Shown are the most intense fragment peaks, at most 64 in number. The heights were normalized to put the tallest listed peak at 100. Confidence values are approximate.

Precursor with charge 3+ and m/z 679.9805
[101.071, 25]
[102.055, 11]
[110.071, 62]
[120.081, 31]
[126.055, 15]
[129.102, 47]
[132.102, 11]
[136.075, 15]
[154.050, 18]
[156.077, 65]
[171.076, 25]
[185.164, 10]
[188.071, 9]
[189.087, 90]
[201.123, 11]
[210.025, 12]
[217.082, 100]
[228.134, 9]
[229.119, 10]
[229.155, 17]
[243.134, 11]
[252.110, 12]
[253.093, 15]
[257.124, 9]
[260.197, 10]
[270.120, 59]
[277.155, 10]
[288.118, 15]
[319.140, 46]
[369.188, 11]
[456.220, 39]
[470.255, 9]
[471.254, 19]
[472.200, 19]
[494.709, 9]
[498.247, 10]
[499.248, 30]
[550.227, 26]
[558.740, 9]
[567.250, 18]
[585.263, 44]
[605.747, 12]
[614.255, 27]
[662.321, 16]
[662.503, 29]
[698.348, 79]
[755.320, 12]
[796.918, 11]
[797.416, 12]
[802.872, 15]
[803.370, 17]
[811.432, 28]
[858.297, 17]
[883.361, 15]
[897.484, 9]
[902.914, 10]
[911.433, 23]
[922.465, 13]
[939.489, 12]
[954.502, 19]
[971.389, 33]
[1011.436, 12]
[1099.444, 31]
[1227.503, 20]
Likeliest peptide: SEADASHC(cam)IQQILESVNH, 99%
Mods: carbamidomethylation on C8
Calculated monoisotopic mass: 2036.9222 Da
Precursor error: -1.2 ppm
Explained intensity: 62%
Cleavages seen: 12 of 17
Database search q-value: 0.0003
Measured neutral mass: 2036.920 Da
Peptide ends: one end was not made by the enzyme
Order not fixed by the main ion series: S1-E2, D4-C8
Peaks accounted for: 217.082 b2, 189.087 a2, 698.348 y6, 156.077 y1, 110.071 immonium H, 270.120 y2, 585.263 y5, 456.220 y4, 971.389 b9, 1099.444 b10, 811.432 y7, 614.255 b11^2, 550.227 b10^2, 101.071 immonium Q, 911.433 y16^2, 1227.503 b11, 567.250 y5-H2O, 858.297 b8, 662.321 y11-NH3^2, 253.093 y2-NH3, 288.118 b3, 922.465 y8-NH3, 939.489 y8, 252.110 y2-H2O, 605.747 b11-NH3^2, 243.134 int LE, 369.188 y3, 102.055 immonium E, 902.914 y16-NH3^2, 257.124 int QQ

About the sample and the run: Sample: Homo sapiens. Conditions of this sample: material: prefrontal cortex, sarkosyl-insoluble filament extract; clinical group: FTLD-TDP type C; extract: sarkosyl-insoluble, chymotrypsin digest; fraction: 1. The protease used was chymotrypsin. Peptides were fragmented with HCD and the spectra were recorded on Q Exactive Plus.